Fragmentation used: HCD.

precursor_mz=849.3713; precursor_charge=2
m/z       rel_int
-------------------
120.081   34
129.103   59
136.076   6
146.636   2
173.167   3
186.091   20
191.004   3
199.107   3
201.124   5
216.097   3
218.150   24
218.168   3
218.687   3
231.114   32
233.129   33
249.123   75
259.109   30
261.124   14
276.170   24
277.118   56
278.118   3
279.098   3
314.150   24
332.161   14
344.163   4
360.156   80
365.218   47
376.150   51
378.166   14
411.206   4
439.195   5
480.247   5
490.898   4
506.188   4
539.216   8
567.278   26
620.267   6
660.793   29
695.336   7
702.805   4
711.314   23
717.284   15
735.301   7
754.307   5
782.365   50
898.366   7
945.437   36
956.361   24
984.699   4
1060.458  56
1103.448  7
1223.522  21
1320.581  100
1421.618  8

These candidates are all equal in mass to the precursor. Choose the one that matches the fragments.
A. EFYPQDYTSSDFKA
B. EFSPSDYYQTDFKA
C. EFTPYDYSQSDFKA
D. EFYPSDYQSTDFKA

Which one? C, EFTPYDYSQSDFKA. Series b and y, matched ions: 7 for A, 6 for B, 15 for C and 6 for D.

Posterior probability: 99%
Ion assignments:
ion	m/z
imm. F	120.081
imm. Y	136.076
internal-TP	199.107
y2-NH3	201.124
internal-SQ	216.097
y2	218.150
internal-PY-CO	233.129
a2	249.123
b2-H2O	259.109
internal-PY	261.124
internal-FK	276.170
b2	277.118
internal-YD	279.098
b3-H2O	360.156
y3	365.218
internal-PYD	376.150
b3	378.166
y4	480.247
internal-PYDY	539.216
y5	567.278
b5-H2O	620.267
y11^2+	660.793
y6	695.336
y12-NH3^2+	702.805
y12^2+	711.314
b6-H2O	735.301
internal-PYDYSQ	754.307
y7	782.365
b7-H2O	898.366
y8	945.437
y9	1060.458
y10	1223.522
y11	1320.581
y12	1421.618